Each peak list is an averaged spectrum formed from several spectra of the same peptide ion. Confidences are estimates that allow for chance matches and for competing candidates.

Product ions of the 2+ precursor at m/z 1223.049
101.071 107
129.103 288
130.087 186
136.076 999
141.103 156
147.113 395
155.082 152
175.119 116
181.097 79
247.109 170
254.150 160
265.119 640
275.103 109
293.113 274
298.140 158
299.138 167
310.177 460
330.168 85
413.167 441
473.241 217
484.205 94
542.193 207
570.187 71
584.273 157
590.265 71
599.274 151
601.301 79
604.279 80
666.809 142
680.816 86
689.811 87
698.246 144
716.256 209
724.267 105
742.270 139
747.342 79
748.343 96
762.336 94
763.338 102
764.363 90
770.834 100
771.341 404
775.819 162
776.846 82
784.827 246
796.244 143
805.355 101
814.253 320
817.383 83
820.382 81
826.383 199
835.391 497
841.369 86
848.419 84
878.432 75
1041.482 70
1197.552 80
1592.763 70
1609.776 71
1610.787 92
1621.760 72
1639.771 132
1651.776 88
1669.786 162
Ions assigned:
- 147.11: y1
- 310.18: y2
- 473.24: y3
- 601.30: y4
- 764.36: y5
- 1041.48: y18^2+
- 293.11: b2
- 129.10: y1-18
- 130.09: y1-17
- 584.27: y4-17
- 747.34: y5-17
- 275.10: b2-18
- 265.12: a2
- 254.15: internal PGV
- 330.17: internal SEI
- 101.07: imm(Q)
- 136.08: imm(Y)
Likeliest peptide: EYAPAEDPGVVSVSEIYQYYK plus a potassium ion in place of a proton (+37.956 Da), site not determined 90%

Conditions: The sample was prepared from Escherichia coli. Fragmentation type: HCD.